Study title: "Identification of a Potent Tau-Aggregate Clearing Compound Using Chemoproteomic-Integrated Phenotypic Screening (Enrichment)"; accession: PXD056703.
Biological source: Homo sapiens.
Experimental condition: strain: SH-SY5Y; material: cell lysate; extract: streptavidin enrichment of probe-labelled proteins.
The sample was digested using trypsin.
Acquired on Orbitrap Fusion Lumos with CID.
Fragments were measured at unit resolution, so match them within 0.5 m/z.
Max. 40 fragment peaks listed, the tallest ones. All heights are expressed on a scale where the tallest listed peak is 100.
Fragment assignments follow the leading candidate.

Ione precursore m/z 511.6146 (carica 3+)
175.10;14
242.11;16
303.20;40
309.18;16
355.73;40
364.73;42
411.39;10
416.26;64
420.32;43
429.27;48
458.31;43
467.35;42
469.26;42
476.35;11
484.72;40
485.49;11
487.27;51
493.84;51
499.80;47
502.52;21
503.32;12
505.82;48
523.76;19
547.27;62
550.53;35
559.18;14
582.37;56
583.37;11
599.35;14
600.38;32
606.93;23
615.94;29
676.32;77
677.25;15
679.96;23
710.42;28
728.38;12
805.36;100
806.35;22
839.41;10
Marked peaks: y1 +R = 175.10, y2 +Q = 303.20, y3 +L = 416.26, y4 +M = 547.27, y5 +E = 676.32, y6 +E = 805.36, y7^2 +Q = 467.35, y8^2 +L = 523.76, b2 +EK(tmt) = 487.27, b3 +L = 600.38, b4 +Q = 728.38, b4^2 = 364.73, b5^2 +E = 429.27, b6^2 +E = 493.84, b7^2 +M = 559.18, b8^2 +L = 615.94, b9^2 +Q = 679.96, b3-H2O = 582.37, b4-H2O = 710.42, b5-H2O = 839.41, b8-H2O^2 = 606.93, precursor-H2O^3 = 505.82, y5 13C = 677.25, y6 13C = 806.35
Putative IDs:
* EK(tmt)LQEEMLQR (confident)
PTMs: a TMT 6/10/11-plex tag on K2
Formula: C62[13C]4H114N17[15N]O21S
Monoisotopic mass: 1531.8231 Da
Precursor error: -0.7 ppm
Explained intensity: 69%
Backbone bonds with an ion: 8 of 9
Residues the ladder does not order: E1-K2